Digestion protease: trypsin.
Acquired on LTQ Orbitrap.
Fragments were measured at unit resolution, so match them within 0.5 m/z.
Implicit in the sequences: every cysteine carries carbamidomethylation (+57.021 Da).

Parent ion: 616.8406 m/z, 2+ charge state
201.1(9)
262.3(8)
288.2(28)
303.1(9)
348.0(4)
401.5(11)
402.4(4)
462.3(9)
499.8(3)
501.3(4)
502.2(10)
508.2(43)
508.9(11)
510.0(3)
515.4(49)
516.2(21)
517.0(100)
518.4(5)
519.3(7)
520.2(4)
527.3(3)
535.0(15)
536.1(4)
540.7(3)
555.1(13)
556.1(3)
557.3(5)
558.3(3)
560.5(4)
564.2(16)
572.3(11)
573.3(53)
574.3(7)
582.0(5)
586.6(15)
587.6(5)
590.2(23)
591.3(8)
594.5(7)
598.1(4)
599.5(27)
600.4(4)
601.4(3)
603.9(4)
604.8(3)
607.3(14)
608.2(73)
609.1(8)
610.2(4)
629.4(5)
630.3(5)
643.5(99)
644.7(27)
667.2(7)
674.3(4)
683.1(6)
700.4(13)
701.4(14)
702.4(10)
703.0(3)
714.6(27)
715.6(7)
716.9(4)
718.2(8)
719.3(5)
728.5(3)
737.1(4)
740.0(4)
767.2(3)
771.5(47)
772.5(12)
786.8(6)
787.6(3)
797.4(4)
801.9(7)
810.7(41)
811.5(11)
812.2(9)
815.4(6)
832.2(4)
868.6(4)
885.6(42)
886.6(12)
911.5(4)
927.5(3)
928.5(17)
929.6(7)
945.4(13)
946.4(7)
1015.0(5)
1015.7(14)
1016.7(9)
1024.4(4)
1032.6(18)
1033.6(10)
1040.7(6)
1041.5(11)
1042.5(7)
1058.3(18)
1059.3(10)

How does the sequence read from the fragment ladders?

The precursor is at m/z 616.8406, its charge is 2+, and its neutral mass is 1231.667 Da.

y series, C-terminal end first, starting from the mass of water plus a proton (19.018):
y2 288.2: +269.2 = perhaps L/I + R (order unknown)
y3 401.5: +113.3 = L/I
y4 515.4: +113.9 = N
y5 586.6: +71.2 = A
y6 643.5: +56.9 = G
y7 714.6: +71.1 = A
y8 771.5: +56.9 = G
y9 885.6: +114.1 = N
y10 1032.6: +147.0 = F
Subtract the last y ion from the whole peptide (MH+): 200.1 = perhaps A + E, or L/I + S, or T + V (order unknown)

With a proton (1.007) as the starting point, the b ladder from the N-terminus reads:
b2 201.1: +200.1 = perhaps A + E, or L/I + S, or T + V (order unknown)
b4 462.3: +261.2 = perhaps C(+57.02) + T, or F + N, or M(+15.99) + N (order unknown)
b5 519.3: +57.0 = G
b6 590.2: +70.9 = A
b ion 945.4: +355.2 = an unassigned stretch
Subtract the last b ion from the whole peptide (MH+, less water): 269.3 = perhaps L/I + R (order unknown)

From these steps alone: [200.1]FNGAGANL[269.2]. Any L could be I.

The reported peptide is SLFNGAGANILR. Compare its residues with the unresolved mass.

SL accounts for the 200.1 gap (calc. 200.116).
LR accounts for the 269.2 gap (calc. 269.185).
Peptide mass: 1231.667 Da (calculated).

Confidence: 99%
Identified fragments:
201.1: b2
288.2: y2
401.5: y3
402.4: y3+i
462.3: b4
501.3: b5-18
502.2: b5-17
515.4: y4
516.2: y4+i
517.0: y10(2+)
519.3: b5
572.3: b6-18
573.3: y11(2+) or b6-17
586.6: y5
587.6: y5+i
590.2: b6
591.3: b6+i
608.2: precursor-18(2+)
629.4: b7-18
643.5: y6
644.7: y6+i
700.4: b8-18
701.4: b8-17
714.6: y7
715.6: y7+i
771.5: y8
772.5: y8+i
815.4: b9-17
885.6: y9
886.6: y9+i
927.5: b10-18
928.5: b10-17
929.6: b10-17+i
945.4: b10
946.4: b10+i
1015.7: y10-17
1016.7: y10-17+i
1032.6: y10
1033.6: y10+i
1040.7: b11-18
1041.5: b11-17
1042.5: b11-17+i